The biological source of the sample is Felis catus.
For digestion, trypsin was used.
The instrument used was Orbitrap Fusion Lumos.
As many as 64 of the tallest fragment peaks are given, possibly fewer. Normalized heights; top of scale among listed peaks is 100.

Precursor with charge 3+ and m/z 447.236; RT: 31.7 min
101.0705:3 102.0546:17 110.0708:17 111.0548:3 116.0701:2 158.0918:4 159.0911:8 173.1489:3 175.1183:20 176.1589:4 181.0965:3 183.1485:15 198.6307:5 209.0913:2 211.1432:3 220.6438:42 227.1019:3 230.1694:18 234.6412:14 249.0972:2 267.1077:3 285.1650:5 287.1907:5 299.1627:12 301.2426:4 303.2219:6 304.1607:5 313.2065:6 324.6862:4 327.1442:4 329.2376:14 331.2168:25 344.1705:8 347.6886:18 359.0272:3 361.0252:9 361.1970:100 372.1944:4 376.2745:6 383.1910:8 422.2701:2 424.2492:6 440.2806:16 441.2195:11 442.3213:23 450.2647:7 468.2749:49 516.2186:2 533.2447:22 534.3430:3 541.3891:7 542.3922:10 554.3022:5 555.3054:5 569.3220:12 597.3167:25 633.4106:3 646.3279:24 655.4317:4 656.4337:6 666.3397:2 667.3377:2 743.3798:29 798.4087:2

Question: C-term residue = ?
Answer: Arginine (R)

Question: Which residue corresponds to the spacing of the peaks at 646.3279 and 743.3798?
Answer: The distance between the peaks is 97.0519, which fits the residue mass of proline (P), 97.0528.

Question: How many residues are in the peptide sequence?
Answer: 9 residues.

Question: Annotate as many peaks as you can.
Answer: 175.1183 y1 | 361.1970 y2 | 533.2447 y4 | 646.3279 y5 | 743.3798 y6 | 372.1944 y6++ | 331.2168 b1 | 468.2749 b2 | 234.6412 b2++ | 597.3167 b3 | 299.1627 b3++ | 347.6886 b4++ | 158.0918 y1-NH3 | 344.1705 y2-NH3 | 516.2186 y4-NH3 | 450.2647 b2-H2O | 303.2219 a1 | 440.2806 a2 | 569.3220 a3 | 183.1485 int(PL-CO) | 209.0913 int(EP-H2O) | 211.1432 int(PL) | 227.1019 int(EP) | 249.0972 int(HE-H2O) | 267.1077 int(HE) | 383.1910 int(PLGD) | 102.0546 immonium E | 110.0708 immonium H | 159.0911 immonium W | 230.1694 whole tag

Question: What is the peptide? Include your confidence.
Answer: [TMT6plex]-THEPLGDWR
Match confidence: firm, 99%